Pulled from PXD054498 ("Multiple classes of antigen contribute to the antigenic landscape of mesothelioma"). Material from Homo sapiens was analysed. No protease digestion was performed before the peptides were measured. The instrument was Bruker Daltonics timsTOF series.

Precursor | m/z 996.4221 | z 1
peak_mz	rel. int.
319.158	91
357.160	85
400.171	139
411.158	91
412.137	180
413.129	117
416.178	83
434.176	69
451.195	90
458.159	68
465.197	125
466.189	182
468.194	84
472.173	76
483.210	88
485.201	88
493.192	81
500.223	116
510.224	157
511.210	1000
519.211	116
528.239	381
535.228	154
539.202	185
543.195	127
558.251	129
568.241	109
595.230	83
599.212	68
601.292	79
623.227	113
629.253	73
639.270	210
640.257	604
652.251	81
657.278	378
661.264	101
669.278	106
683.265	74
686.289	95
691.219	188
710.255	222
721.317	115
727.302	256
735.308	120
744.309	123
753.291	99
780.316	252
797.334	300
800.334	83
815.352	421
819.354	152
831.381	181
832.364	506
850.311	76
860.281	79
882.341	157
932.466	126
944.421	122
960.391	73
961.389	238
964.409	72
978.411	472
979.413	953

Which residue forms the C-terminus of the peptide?
It is tyrosine (Y).

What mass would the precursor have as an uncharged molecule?
995.415 Da, the result of (m/z minus 1.00728) times 1.

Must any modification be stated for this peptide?
No reportable modification.

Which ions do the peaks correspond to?
y_5+ (568.241) | b_5+ (528.239) | b_6+ (657.278) | b_7+ (744.309) | b_8+ (815.352) | y_7-H2O+ (721.317) | b_4-H2O+ (411.158) | b_4-NH3+ (412.137) | b_5-H2O+ (510.224) | b_5-NH3+ (511.210) | b_6-H2O+ (639.270) | b_6-NH3+ (640.257) | b_7-NH3+ (727.302) | b_8-H2O+ (797.334) | precursor-H2O+ (978.411) | precursor-NH3+ (979.413)

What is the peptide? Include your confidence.
QEGNVESAY
Assignment confidence: 99%

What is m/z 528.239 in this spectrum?
What appears at m/z 528.239 is b_5+, namely the first 5 residues (QEGNV), charge 1+.

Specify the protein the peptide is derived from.
Small ribosomal subunit protein bS21m (MRPS21, P82921), residues 15 to 23.

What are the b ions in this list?
b5, b6, b7 and b8.

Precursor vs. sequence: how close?
The m/z calculates to 996.4269, so the error is -4.8 ppm.